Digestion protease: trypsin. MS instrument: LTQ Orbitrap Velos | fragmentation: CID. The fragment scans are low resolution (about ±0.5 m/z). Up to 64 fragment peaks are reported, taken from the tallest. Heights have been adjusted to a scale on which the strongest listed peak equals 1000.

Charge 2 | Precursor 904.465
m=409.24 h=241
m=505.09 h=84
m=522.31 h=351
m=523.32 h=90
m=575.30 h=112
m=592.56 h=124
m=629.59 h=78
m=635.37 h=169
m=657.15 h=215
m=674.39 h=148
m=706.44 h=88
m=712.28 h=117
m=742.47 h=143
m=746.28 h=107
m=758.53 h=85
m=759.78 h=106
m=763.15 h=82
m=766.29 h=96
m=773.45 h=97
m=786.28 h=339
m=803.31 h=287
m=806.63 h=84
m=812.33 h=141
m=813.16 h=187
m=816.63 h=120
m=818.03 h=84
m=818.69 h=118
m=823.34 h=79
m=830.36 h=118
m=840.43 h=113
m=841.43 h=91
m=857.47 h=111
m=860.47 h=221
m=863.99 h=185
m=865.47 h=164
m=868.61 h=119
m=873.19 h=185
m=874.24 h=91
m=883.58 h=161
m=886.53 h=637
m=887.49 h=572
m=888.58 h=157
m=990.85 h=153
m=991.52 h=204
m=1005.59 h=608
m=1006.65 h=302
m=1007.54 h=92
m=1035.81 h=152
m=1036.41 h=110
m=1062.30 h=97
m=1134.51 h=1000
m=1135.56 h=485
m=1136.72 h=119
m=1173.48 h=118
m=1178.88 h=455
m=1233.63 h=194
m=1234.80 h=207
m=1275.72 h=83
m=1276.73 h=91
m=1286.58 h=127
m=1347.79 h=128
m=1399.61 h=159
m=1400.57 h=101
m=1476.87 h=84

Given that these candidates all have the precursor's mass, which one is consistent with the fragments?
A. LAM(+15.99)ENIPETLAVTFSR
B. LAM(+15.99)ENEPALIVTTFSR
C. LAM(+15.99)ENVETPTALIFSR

The answer is C.

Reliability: almost certain, 99%
Annotated peaks: 409.24 is y3; 522.31 is y4; 635.37 is y5; 706.44 is y6; 1005.59 is y9; 1134.51 is y10; 1233.63 is y11; 1347.79 is y12; 1476.87 is y13; 812.33 is y14²⁺; 575.30 is b5; 803.31 is b7; 1173.48 is b11; 1286.58 is b12; 1399.61 is b13; 786.28 is b7-NH3; 674.39 is b6 or y12²⁺; 523.32 is y4 isotope; 1006.65 is y9 isotope; 1135.56 is y10 isotope; 1400.57 is b13 isotope